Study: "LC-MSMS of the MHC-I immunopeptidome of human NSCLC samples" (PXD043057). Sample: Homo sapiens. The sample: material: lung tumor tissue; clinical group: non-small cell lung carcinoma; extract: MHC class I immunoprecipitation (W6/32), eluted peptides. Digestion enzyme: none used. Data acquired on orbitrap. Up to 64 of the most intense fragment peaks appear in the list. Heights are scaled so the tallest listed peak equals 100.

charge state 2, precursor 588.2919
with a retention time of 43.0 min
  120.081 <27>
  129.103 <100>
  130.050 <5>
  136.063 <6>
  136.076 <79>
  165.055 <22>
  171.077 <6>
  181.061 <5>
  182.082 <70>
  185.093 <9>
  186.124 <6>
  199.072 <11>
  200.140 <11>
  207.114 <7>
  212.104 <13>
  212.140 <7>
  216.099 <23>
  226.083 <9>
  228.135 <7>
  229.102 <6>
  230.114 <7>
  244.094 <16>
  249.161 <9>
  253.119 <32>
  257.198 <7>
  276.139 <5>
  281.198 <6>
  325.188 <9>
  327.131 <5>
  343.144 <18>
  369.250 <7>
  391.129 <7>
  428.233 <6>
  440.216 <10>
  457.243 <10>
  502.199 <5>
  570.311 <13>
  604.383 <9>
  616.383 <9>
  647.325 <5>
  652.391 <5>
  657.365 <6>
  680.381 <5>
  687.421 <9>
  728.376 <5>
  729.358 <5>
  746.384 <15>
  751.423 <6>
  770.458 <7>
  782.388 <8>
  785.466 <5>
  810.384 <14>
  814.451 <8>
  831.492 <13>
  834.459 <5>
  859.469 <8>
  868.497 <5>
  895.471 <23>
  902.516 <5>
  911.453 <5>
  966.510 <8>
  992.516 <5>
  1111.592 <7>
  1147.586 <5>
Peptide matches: {"NEM[Oxidation]KKYIAY": 0.99}
Modifications: oxidation on M3
Theoretical neutral mass: 1174.5692 Da
Error: +0.0 ppm
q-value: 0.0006
Organism: Homo sapiens
Peak assignments:
- 136.076: imm. Y
- 182.082: y(1)
- 216.099: a(2)
- 226.083: b(2)-H2O
- 244.094: b(2)
- 253.119: y(2)
- 327.131: b(3)-CH4SO
- 391.129: b(3)
- 502.199: b(4)-NH3
- 647.325: b(5)
- 657.365: y(5)
- 746.384: b(6)-CH4SO
- 782.388: a(6)
- 785.466: y(6)
- 810.384: b(6)
- 859.469: b(7)-CH4SO
- 868.497: y(7)-CH4SO